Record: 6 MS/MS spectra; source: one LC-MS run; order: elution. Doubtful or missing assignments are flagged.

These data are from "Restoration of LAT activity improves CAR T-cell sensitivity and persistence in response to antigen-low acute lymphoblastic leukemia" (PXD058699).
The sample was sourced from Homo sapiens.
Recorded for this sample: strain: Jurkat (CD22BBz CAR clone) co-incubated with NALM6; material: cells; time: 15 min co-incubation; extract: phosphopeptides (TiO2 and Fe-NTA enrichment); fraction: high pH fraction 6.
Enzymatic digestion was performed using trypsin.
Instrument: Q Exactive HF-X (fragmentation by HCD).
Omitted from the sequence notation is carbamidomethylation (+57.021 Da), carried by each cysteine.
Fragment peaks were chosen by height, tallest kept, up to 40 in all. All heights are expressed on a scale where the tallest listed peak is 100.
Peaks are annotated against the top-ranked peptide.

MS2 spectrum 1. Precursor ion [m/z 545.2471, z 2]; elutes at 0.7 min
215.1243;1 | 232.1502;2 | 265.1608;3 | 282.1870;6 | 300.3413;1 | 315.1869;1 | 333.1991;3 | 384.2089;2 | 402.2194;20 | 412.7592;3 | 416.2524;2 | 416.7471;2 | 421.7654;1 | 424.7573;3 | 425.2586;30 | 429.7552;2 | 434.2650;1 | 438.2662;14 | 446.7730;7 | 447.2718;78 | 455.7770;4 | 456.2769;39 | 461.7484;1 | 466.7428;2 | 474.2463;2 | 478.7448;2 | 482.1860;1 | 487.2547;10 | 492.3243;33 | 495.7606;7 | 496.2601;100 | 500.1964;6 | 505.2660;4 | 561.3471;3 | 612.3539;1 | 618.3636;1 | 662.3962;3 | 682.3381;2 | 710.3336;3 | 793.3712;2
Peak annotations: 282.1870 = y2 +TR(+6.02), 492.3243 = y4 +PI, 461.7484 = y7++ +R(+6.02)TS(+79.97), 265.1608 = y2-NH3, 561.3471 = y5-H3PO4, 662.3962 = y6-H3PO4, 412.7592 = y7-H3PO4++, 232.1502 = b2-H3PO4, 333.1991 = b3-H3PO4, 500.1964 = b4-H3PO4, 710.3336 = b6-H3PO4, 496.2601 = precursor-H3PO4++
Candidates, best first:
1. S(+79.97)R(+6.02)TS(+79.97)PITR(+6.02) (confidence 98%)
Molecular formula: C25[13C]12H70N14O19P2
Precursor mass error: -2.1 ppm
Intensity explained: 40%

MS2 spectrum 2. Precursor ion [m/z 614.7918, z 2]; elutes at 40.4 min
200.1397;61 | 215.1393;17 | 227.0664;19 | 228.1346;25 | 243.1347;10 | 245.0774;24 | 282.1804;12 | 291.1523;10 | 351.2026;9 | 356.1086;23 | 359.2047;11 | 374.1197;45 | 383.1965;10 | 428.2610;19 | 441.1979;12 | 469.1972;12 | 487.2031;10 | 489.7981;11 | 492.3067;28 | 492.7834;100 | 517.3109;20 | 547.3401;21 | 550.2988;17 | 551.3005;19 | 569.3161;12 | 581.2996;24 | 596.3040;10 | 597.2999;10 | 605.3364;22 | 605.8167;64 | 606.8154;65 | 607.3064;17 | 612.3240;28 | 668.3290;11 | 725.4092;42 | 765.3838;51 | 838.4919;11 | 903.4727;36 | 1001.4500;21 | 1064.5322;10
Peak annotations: 547.3401 = y5, 1001.4500 = y9, 228.1346 = b2 +NI, 903.4727 = y9-H3PO4, 200.1397 = a2
Candidates, best first:
1. NISGET(+79.97)PEGIK(+4.03) (confidence 20%)
2. NIS(+79.97)GETPEGIK(+4.03) (confidence 15%)
Too few site-determining ions to place the modification firmly.

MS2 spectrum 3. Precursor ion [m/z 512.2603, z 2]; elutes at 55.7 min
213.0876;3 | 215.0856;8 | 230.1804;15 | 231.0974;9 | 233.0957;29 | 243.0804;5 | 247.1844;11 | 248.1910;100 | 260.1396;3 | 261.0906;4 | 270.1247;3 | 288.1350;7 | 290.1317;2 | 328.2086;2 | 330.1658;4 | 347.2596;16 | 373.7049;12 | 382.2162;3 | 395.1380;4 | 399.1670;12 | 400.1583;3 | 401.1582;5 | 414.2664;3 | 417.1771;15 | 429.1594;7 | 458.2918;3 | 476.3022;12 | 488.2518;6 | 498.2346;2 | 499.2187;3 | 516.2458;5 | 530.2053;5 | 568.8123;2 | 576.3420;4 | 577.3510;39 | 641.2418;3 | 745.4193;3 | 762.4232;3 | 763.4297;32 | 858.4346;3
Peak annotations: 248.1910 = y2 +PK(+4.03), 347.2596 = y3 +V, 476.3022 = y4 +E, 577.3510 = y5 +T, 763.4297 = y6 +W, 382.2162 = y6++, 261.0906 = b2 +EM, 230.1804 = y2-H2O, 458.2918 = y4-H2O, 745.4193 = y6-H2O, 373.7049 = y6-NH3++, 243.0804 = b2-H2O, 429.1594 = b3-H2O, 530.2053 = b4-H2O, 233.0957 = a2, 213.0876 = internal TE-H2O, 231.0974 = internal TE, 260.1396 = internal WT-CO, 270.1247 = internal WT-H2O, 288.1350 = internal WT, 330.1658 = internal TEV, 399.1670 = internal WTE-H2O, 417.1771 = internal WTE, 516.2458 = internal WTEV
Candidates, best first:
1. EMWTEVPK(+4.03) (confidence 99%)
Molecular formula: C46H66[2H]4N10O14S
Precursor mass error: +1.5 ppm
Intensity explained: 84%

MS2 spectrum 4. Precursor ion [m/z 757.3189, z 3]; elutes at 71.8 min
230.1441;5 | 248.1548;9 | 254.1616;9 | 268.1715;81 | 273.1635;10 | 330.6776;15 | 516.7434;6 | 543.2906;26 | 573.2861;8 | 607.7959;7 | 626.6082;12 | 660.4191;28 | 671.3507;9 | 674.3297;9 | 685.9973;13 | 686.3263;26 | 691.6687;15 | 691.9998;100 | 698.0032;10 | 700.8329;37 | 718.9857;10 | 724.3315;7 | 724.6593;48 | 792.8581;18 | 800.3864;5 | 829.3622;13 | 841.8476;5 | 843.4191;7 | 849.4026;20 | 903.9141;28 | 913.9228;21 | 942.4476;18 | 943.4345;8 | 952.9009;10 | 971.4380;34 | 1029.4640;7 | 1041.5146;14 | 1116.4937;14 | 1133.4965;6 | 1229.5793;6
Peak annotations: 268.1715 = y2 +SR(+6.02), 273.1635 = y4++ +R(+6.02)D, 330.6776 = y5++ +D, 516.7434 = y9++, 573.2861 = y10++ +L, 248.1548 = b2 +K(+4.03)D, 943.4345 = y8-H2O, 607.7959 = y11-H3PO4++, 700.8329 = y12-H3PO4++, 841.8476 = y14-H3PO4++, 230.1441 = b2-H2O, 674.3297 = b6-H3PO4, 952.9009 = b16-H3PO4++, 724.6593 = precursor-H3PO4+++
Candidates, best first:
1. K(+4.03)DELS(+79.97)DWS(+79.97)LAGEDDR(+6.02)DSR(+6.02) (confidence 99%)
Molecular formula: C73[13C]12H130[2H]4N26O42P2
Precursor mass error: +3.1 ppm
Intensity explained: 35%

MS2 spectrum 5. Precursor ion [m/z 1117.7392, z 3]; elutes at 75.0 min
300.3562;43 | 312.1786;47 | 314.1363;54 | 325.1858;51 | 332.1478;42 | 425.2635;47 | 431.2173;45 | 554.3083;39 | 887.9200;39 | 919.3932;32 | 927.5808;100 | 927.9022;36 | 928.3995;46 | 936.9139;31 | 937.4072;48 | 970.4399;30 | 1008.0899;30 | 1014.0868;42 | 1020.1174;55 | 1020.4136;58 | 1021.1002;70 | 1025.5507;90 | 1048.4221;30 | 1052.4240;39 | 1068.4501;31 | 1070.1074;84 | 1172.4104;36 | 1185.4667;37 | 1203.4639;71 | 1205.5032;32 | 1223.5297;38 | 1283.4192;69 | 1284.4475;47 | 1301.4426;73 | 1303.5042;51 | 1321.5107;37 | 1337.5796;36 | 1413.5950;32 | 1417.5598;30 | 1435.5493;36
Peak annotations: 312.1786 = y2 +HR, 425.2635 = y3 +L, 554.3083 = y4 +E, 332.1478 = b3 +GHH, 431.2173 = b4 +V, 1172.4104 = b10, 1301.4426 = b11 +E, 1048.4221 = y8-H3PO4, 314.1363 = b3-H2O, 1203.4639 = b11-H3PO4, 1413.5950 = b13-H3PO4, 325.1858 = internal PLN
Candidates, best first:
1. GHHVTDS(+79.97)ENDEPLNLNAS(+79.97)DS(+79.97)ES(+79.97)EELHR (confidence 35%)
2. GHHVT(+79.97)DS(+79.97)ENDEPLNLNASDS(+79.97)ES(+79.97)EELHR (confidence 35%)
3. GHHVT(+79.97)DSENDEPLNLNAS(+79.97)DS(+79.97)ES(+79.97)EELHR (confidence 10%)
4. GHHVT(+79.97)DS(+79.97)ENDEPLNLNAS(+79.97)DSES(+79.97)EELHR (confidence 5%)
Too few site-determining ions to place the modification firmly.

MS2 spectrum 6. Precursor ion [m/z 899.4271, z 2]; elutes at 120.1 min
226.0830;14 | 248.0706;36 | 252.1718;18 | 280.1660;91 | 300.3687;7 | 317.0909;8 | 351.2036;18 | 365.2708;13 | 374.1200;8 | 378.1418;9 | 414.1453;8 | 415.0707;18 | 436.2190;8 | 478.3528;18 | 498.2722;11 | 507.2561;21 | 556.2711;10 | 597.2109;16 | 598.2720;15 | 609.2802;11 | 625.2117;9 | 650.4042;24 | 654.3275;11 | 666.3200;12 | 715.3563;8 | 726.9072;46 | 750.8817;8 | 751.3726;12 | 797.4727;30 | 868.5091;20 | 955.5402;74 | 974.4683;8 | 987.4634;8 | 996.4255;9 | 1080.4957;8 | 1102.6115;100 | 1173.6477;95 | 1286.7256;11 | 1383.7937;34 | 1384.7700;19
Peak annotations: 365.2708 = y3 +TIK(+4.03), 478.3528 = y4 +L, 650.4042 = y6 +GD, 797.4727 = y7 +F, 868.5091 = y8 +A, 955.5402 = y9 +S, 1102.6115 = y10 +F, 1173.6477 = y11 +A, 1286.7256 = y12 +L, 1383.7937 = y13 +P, 248.0706 = b2 +SC, 415.0707 = b3 +S(+79.97), 625.2117 = b5 +PL, 726.9072 = y14-H3PO4++, 317.0909 = b3-H3PO4, 414.1453 = b4-H3PO4, 598.2720 = b6-H3PO4, 597.2109 = a5, 378.1418 = internal S(+79.97)PL
Candidates, best first:
1. SCS(+79.97)PLAFSAFGDLTIK(+4.03) (confidence 99%)
Molecular formula: C77H117[2H]4N18O27PS
Precursor mass error: +2.1 ppm
Intensity explained: 64%